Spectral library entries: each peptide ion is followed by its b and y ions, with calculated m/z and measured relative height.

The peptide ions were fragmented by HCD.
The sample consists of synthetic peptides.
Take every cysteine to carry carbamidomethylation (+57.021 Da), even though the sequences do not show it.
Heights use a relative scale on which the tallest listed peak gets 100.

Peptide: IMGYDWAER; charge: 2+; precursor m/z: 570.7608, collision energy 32
175.119[10] [y1]
245.132[10] [b2]
302.153[6] [b3]
304.162[2] [y2]
375.199[5] [y3]
420.188[1] [y6^2]
514.219[1] [y8^2]
561.278[27] [y4]
580.244[1] [b5]
676.305[16] [y5]
839.368[8] [y6]
896.390[100] [y7]
1027.430[32] [y8]

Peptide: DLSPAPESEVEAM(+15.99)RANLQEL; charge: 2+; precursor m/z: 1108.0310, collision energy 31
132.102[27] [y1]
229.118[78] [b2]
261.145[11] [y2]
316.150[100] [b3]
389.203[53] [y3]
413.203[42] [b4]
484.240[47] [b5]
687.367[20] [y6]
710.336[26] [b7]
797.368[15] [b8]
843.468[35] [y7]
866.415[92] [y15^2]
950.459[23] [y17^2]
993.975[16] [y18^2]
1061.541[43] [y9]
1190.583[35] [y10]
1289.652[16] [y11]

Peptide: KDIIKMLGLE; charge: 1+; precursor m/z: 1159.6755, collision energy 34
148.060[2] [y1]
244.129[37] [b2]
261.145[3] [y2]
357.213[69] [b3]
431.250[6] [y4]
470.297[81] [b4]
598.392[60] [b5]
690.385[63] [y6]
729.433[82] [b6]
803.470[11] [y7]
842.517[100] [b7]
899.538[43] [b8]
916.554[9] [y8]
1012.622[73] [b9]

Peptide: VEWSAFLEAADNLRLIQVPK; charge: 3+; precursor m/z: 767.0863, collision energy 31
147.113[9] [y1]
229.118[60] [b2]
244.166[100] [y2]
343.234[12] [y3]
415.198[10] [b3]
471.293[5] [y4]
502.230[6] [b4]
540.848[5] [y9^2]
573.267[3] [b5]
598.362[3] [y10^2]
633.880[7] [y11^2]
669.399[28] [y12^2]
720.335[4] [b6]
733.920[40] [y13^2]
790.462[53] [y14^2]
863.996[60] [y15^2]
899.515[43] [y16^2]
943.031[55] [y17^2]
1028.547[2] [b18^2]
1036.070[46] [y18^2]
1080.689[5] [y9]
1100.592[9] [y19^2]
1195.716[6] [y10]
1266.753[5] [y11]
1337.790[10] [y12]
1466.833[4] [y13]
1828.959[2] [b16]

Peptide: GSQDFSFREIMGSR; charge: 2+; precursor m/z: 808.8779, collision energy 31
175.119[20] [y1]
319.172[6] [y3]
388.146[6] [b4]
535.215[1] [b5]
541.774[4] [y9^2]
563.297[12] [y5]
615.308[100] [y10^2]
672.822[6] [y11^2]
692.340[8] [y6]
736.851[1] [y12^2]
780.367[1] [y13^2]
925.416[2] [b8]
1054.459[8] [b9]
1167.543[5] [b10]
1298.583[5] [b11]
1355.605[2] [b12]
1442.637[4] [b13]

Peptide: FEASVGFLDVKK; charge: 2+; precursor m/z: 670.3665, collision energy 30
147.113[11] [y1]
275.208[14] [y2]
277.118[100] [b2]
348.155[26] [b3]
374.276[13] [y3]
403.742[1] [y7^2]
435.187[12] [b4]
453.276[5] [y8^2]
489.303[10] [y4]
496.792[4] [y9^2]
532.311[22] [y10^2]
534.256[3] [b5]
596.832[9] [y11^2]
602.387[9] [y5]
738.346[1] [b7]
749.456[13] [y6]
806.477[91] [y7]
905.545[30] [y8]
966.457[2] [b9]
992.578[43] [y9]
1063.615[80] [y10]
1192.657[7] [y11]

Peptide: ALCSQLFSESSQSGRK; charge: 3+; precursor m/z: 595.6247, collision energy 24
147.113[3] [y1]
185.128[12] [b2]
303.214[4] [y2]
345.159[6] [b3]
375.199[1] [y7^2]
483.236[2] [y9^2]
556.770[7] [y10^2]
613.312[10] [y11^2]
662.358[1] [y6]
673.334[2] [b6]
677.341[9] [y12^2]
720.857[41] [y13^2]
749.390[5] [y7]
800.873[100] [y14^2]
820.402[2] [b7]
857.415[2] [y15^2]
878.433[1] [y8]
965.465[2] [y9]
1112.533[1] [y10]

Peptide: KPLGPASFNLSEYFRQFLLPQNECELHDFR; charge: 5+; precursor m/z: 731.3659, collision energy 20
175.119[1] [y1]
226.155[1] [b2]
322.187[8] [y2]
326.195[1] [b7^2]
339.239[1] [b3]
396.261[1] [b4]
399.729[1] [b8^2]
437.214[1] [y3]
456.751[7] [b9^2]
482.214[36] [y11^3]
488.719[1] [y7^2]
513.293[10] [b10^2]
519.909[4] [y12^3]
556.809[4] [b11^2]
564.350[2] [b6]
574.273[1] [y4]
610.262[4] [y9^2]
612.653[4] [b16^3]
621.330[2] [b12^2]
651.382[7] [b7]
661.676[4] [b17^3]
674.291[2] [y10^2]
687.357[1] [y5]
699.370[5] [b18^3]
701.346[1] [y16^3]
702.862[1] [b13^2]
722.817[100] [y11^2]
737.065[1] [b19^3]
750.369[5] [y17^3]
776.396[1] [b14^2]
779.359[12] [y12^2]
798.451[5] [b8]
804.723[11] [y18^3]
835.901[3] [y13^2]
847.737[15] [y19^3]
854.446[2] [b15^2]
876.748[43] [y20^3]
909.436[2] [y14^2]
912.494[9] [b9]
914.443[10] [y21^3]
918.476[7] [b16^2]
952.457[7] [y22^3]
976.431[1] [y7]
992.010[11] [b17^2]
1001.480[1] [y23^3]
1025.578[3] [b10]
1048.552[17] [b18^2]
1105.094[13] [b19^2]
1112.610[1] [b11]
1219.516[1] [y9]
1444.627[1] [y11]